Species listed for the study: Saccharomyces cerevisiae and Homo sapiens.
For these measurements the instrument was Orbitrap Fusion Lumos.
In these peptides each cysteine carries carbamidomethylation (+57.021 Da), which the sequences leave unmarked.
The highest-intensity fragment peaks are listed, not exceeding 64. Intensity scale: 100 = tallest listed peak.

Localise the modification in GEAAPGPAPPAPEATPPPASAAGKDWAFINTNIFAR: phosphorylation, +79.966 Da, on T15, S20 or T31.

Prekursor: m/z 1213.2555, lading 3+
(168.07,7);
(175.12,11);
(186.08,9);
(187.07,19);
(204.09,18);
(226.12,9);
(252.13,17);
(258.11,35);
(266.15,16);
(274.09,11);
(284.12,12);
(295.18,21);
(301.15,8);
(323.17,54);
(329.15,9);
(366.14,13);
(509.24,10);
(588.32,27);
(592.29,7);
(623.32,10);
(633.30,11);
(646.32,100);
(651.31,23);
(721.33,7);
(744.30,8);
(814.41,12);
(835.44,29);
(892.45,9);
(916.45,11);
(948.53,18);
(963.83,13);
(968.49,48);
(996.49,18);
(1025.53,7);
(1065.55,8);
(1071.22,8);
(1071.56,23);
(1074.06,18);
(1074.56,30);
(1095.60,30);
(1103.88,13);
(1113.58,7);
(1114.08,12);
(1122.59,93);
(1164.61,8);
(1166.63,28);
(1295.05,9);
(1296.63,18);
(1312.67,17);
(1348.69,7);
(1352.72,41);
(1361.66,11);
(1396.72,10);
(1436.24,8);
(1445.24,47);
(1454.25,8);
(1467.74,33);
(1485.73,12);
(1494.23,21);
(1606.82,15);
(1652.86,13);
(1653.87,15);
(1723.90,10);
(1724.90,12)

Site = T15; peptide = GEAAPGPAPPAPEAT[Phospho]PPPASAAGKDWAFINTNIFAR. Modification at T15 explains y19^2 at 1025.53, y20^2 at 1074.06 and y21^2 at 1122.59; modification at S20 does not. Modification at T15 explains y21^2 at 1122.59, y11 at 1352.72 and y12 at 1467.74; modification at T31 does not.

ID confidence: near certain
Peak assignments: y1 175.12; b2 187.07; int APG 226.12; int PGP 252.13; b3 258.11; int PAP 266.15; a4 301.15; int APGP 323.17; b4 329.15; a8 623.32; b8-H2O 633.30; b8 651.31; y7 835.44; b11 916.45; y8 948.53; y18-NH3^2 968.49; y19^2 1025.53; y20-NH3^2 1065.55; y20^2 1074.06; y20^2 isotope 1074.56; y9 1095.60; y21-H2O^2 1113.58; y21-NH3^2 1114.08; y21^2 1122.59; y10 1166.63; b15-H3PO4 1296.63; y25-H3PO4^2 1312.67; y11 1352.72; y25^2 1361.66; y27-H3PO4^2 1396.72; y28-H3PO4^2 1445.24; y12 1467.74; y28-NH3^2 1485.73; y28^2 1494.23; y14 1652.86; y14 isotope 1653.87; y15 1723.90; y15 isotope 1724.90